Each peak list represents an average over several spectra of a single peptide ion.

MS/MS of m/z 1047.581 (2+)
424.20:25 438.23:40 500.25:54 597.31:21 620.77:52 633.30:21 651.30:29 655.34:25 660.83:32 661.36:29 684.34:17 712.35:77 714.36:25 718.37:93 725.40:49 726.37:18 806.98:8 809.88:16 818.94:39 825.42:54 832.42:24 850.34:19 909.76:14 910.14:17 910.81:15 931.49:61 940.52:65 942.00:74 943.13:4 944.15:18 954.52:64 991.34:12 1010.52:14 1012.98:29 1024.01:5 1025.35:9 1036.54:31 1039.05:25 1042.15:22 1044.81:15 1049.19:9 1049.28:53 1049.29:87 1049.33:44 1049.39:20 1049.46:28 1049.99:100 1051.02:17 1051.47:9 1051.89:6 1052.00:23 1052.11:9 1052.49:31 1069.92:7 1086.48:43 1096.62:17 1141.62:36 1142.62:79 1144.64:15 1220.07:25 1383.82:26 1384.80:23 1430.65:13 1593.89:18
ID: VDAPTDLLKPINVGQSSALR - 90%
Mods: none | Elemental formula: C91H156N26O30 | Calculated mass: 2093.1481 Da | Intensity explained: 24% | Backbone bonds with an ion: 7 of 19
Explained peaks:
718.37	y7
712.35	b7
940.52	y18++
931.49	y9
825.42	b8
1141.62	y11
661.36	y6
1039.05	p-NH3++
1593.89	y15-NH3
684.34	a7

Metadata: In terms of species, the sample is from Zea mays. Ion dissociation was performed by CID.